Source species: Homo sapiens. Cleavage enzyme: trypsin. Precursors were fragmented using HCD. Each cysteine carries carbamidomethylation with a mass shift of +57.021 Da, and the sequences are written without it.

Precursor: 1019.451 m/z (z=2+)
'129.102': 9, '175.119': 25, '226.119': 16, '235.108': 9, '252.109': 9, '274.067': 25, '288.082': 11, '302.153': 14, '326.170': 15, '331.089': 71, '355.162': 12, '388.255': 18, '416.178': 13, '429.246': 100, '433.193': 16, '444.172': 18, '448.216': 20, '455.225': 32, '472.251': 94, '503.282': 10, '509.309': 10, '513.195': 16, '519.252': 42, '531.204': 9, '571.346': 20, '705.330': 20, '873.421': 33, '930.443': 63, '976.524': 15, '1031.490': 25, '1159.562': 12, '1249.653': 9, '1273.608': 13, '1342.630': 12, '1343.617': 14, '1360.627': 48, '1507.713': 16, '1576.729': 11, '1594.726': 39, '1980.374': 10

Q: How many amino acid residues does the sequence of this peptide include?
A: The peptide is 19 residues long.

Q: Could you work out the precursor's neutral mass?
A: By the relation M = (m/z − 1.00728) × 2, M is 2036.887 Da.

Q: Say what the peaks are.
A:
175.119 → y1
448.216 → y4
519.252 → y5
705.330 → y6
873.421 → y8
930.443 → y9
1031.490 → y10
1360.627 → y13
1594.726 → y15
274.067 → b2
331.089 → b3
444.172 → b4
531.204 → b5
513.195 → b5-H2O
416.178 → a4
226.119 → internal-GPA
235.108 → internal-SF

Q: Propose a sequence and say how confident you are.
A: [Carbamyl]-DDGISFSNQTGPAWAGSER, confident, 99%

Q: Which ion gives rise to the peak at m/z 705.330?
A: The peak at m/z 705.330 belongs to y6, i.e. the last 6 residues (WAGSER), charge 1+.